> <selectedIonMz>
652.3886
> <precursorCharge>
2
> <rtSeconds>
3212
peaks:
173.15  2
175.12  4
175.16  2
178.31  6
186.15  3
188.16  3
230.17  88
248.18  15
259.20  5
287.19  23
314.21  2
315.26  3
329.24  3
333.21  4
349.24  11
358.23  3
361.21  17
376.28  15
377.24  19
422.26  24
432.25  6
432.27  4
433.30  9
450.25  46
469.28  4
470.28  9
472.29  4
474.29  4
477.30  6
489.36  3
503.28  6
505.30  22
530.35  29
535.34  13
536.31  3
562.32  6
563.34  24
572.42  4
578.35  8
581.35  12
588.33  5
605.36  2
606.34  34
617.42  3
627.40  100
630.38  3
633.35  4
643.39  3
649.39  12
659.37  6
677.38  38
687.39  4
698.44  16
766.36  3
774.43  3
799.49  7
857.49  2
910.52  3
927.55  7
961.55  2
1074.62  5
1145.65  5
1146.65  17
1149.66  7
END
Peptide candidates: {"[TMT6plex]-FQTAPPGK[TMT6plex]": "90%"}
Modified residues: a TMT 6/10/11-plex tag on the N-terminus and a TMT 6/10/11-plex tag on K8; Matched intensity: 58%; Bonds covered: 7 of 7; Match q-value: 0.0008; From protein: Mitochondrial carnitine/acylcarnitine carrier protein (Slc25a20, Q9Z2Z6); Organism: Mus musculus
Ions assigned: 230.17 intact tag; 314.21 y4²⁺; 349.24 a1; 376.28 y1; 377.24 b1; 433.30 y2; 477.30 a2; 505.30 b2; 530.35 y3; 578.35 a3; 588.33 b3-H2O; 606.34 b3; 627.40 y4; 643.39 precursor-H2O²⁺; 649.39 a4; 659.37 b4-H2O; 677.38 b4; 698.44 y5; 774.43 b5; 799.49 y6; 910.52 y7-NH3; 927.55 y7

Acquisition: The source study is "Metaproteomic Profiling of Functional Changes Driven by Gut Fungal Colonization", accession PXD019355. Sample species: Mus musculus. Jejunal tissue lysed by bead-beating, trypsin digested, TMT 6-plex labelled, C18 nanoLC 120 min gradient, Orbitrap Fusion Lumos with MS2 and MS3 (SPS) acquisition. For digestion, trypsin was used. Acquisition: HCD on Orbitrap Fusion Lumos.